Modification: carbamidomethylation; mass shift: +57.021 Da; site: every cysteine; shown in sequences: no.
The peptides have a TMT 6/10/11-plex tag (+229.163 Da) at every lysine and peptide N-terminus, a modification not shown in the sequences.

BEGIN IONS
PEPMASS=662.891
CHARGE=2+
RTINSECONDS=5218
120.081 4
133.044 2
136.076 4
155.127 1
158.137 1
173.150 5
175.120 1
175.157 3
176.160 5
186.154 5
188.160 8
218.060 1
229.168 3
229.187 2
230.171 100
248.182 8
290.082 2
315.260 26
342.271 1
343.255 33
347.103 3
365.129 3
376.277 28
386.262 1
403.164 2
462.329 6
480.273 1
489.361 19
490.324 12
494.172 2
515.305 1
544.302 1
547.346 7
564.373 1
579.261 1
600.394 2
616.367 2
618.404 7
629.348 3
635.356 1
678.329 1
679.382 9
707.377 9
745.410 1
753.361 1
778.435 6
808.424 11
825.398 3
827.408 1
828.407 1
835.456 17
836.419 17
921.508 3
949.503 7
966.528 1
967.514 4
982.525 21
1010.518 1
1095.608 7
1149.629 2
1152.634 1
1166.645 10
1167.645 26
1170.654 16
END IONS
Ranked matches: {"LFGCELK": 0.99}
Formula: C55[13C]8H103N11[15N]2O15S
Matched intensity: 72%
From protein: Nucleophosmin (Npm1, Q61937)
Organism: Mus musculus
Termini: one end was not made by the enzyme
Peak assignments: immonium F 120.081 | immonium C(cam) 133.044 | int(GC) 218.060 | cleaved tag 230.171 | int(CE) 290.082 | a1 315.260 | b1 343.255 | int(GCE) 347.103 | int(FGC) 365.129 | y1 376.277 | int(CEL) 403.164 | a2 462.329 | y2 489.361 | b2 490.324 | int(FGCE) 494.172 | b3 547.346 | y3-18 600.394 | y3 618.404 | a4 679.382 | b4 707.377 | y4 778.435 | a5 808.424 | y5 835.456 | b5 836.419 | a6 921.508 | b6 949.503 | y6 982.525

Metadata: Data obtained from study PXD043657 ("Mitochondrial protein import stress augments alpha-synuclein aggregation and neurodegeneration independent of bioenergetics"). Sample organism: Mus musculus. The sample: material: spinal cord, Triton X-100 insoluble fraction; extract: 0.5% Triton X-100 insoluble fraction. The proteins underwent trypsin digestion. Instrument of acquisition: Orbitrap Fusion Lumos.